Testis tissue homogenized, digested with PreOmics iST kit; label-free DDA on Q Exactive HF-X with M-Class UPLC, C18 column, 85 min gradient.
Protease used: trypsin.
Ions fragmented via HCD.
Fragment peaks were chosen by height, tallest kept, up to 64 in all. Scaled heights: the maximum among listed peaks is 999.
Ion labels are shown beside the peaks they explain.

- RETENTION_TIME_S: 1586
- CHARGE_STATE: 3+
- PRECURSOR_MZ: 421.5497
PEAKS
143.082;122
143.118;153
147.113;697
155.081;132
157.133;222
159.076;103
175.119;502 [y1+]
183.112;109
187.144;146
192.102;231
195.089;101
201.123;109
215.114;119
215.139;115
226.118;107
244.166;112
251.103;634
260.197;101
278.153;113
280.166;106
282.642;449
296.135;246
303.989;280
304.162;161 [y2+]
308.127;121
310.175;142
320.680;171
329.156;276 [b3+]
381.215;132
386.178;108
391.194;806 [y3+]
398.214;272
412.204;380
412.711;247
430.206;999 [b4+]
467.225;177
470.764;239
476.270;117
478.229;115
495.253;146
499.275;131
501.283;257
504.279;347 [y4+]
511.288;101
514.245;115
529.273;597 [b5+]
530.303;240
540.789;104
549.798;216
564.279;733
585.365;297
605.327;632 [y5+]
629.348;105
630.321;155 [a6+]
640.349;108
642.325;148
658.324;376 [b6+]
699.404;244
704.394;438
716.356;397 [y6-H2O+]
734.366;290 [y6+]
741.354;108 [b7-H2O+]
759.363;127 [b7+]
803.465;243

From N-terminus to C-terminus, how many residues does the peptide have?
Peptide length = 11 residues.

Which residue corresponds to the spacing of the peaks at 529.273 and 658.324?
Here the gap is 129.051, a match for glutamate (E) with its residue mass of 129.043.

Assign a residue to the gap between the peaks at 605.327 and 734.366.
The separation is 129.039, consistent with glutamate (E) at residue mass 129.043.

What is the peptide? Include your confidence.
RGDTVETLSER, probability 0.99

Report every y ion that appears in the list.
y1, y2, y3, y4, y5 and y6.

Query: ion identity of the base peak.
Ion b4+ is the peak at m/z 430.206: the first 4 residues (RGDT), charge 1+.

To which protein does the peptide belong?
Trifunctional purine biosynthetic protein adenosine-3 (GART, Q59A32), residues 965 to 975.